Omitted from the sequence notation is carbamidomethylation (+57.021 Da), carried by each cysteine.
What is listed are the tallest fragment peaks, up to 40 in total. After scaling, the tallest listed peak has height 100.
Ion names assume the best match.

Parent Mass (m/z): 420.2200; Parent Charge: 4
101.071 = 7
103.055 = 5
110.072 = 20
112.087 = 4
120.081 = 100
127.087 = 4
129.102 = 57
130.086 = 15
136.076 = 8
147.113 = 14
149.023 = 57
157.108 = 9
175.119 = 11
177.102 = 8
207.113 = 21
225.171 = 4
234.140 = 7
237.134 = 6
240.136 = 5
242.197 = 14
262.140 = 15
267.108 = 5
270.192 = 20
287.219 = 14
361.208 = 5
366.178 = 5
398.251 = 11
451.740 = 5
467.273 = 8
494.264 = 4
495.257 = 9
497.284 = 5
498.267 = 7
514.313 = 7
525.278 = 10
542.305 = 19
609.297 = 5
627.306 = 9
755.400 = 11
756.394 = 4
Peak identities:
101.071  imm. Q
110.072  imm. H
112.087  imm. R-NH3
120.081  imm. F
127.087  b2-NH3²⁺
129.102  y1-H2O
130.086  y1-NH3
147.113  y1
234.140  b4-H2O²⁺
237.134  internal HV
242.197  a2
262.140  y2
267.108  internal EH
270.192  b2
361.208  y3
366.178  internal EHV
398.251  b3
451.740  y7²⁺
467.273  b4-H2O
495.257  y8²⁺
498.267  y4
514.313  a5
525.278  b5-NH3
542.305  b5
609.297  y5-H2O
627.306  y5
755.400  y6
Best hit: RIQSGFSFKEHVDK - 90%
Calculated mass: 1676.8635 Da; Error: -7.5 ppm; Share of listed intensity explained: 72%; Cleavages seen: 11 of 13; Protein: Regulator of microtubule dynamics protein 3 (RMDN3, Q96TC7); Protein's organism: Homo sapiens; Measured neutral mass: 1676.851 Da

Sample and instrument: The sample was prepared from Homo sapiens. The sample: strain: primary human umbilical vein endothelial cells (HUVEC); material: cells; extract: nuclear protein fraction; treatment: untreated control; method: Q Exactive, data-dependent label-free. The proteins had been digested by trypsin. These are HCD spectra.